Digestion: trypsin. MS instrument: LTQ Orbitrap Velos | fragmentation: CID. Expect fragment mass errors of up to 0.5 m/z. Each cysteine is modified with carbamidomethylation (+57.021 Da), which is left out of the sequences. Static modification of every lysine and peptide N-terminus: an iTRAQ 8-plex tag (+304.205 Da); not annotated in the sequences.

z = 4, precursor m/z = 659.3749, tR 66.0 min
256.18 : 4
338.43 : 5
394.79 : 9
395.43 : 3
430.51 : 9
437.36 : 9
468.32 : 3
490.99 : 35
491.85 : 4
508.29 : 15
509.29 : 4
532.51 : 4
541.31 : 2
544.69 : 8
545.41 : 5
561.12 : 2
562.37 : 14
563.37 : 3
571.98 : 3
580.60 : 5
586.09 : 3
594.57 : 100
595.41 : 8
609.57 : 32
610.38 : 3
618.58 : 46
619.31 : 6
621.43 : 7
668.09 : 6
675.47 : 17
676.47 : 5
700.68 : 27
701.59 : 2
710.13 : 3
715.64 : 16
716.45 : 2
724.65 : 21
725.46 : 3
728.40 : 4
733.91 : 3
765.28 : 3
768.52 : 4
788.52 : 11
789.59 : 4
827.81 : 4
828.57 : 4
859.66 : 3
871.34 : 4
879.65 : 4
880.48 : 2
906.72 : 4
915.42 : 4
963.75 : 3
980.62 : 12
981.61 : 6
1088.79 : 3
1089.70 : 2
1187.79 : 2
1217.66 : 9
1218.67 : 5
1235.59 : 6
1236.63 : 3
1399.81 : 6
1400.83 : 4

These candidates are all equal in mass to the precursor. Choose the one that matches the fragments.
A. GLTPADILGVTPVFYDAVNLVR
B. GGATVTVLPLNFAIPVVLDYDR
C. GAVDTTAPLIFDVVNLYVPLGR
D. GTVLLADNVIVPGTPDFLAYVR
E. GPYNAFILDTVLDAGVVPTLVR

D fits best. Ion matches (b and y): 2 for A, 4 for B, 2 for C, 18 for D and 2 for E.

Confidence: 99%
Peaks accounted for: 594.57 = b9^2 | 618.58 = y11^2 | 490.99 = y8^2 | 609.57 = y11-H2O^2 | 700.68 = b11^2 | 724.65 = y13^2 | 675.47 = b4 | 715.64 = y13-H2O^2 | 508.29 = y4 | 562.37 = b3 | 980.62 = y8 or y18^2 | 788.52 = b5 | 1217.66 = y11-H2O | 394.79 = b5^2 | 430.51 = b6^2 | 437.36 = y3 | 621.43 = y5 | 1235.59 = y11 | 1399.81 = b11 | 668.09 = y12^2 | 676.47 = b4 M+1 | 509.29 = y4 M+1 | 1400.83 = b11 M+1 | 789.59 = b5 M+1 | 256.18 = y2-H2O | 1236.63 = y11 M+1 | 859.66 = b6 | 563.37 = b3 M+1 | 541.31 = y9^2 | 1187.79 = b9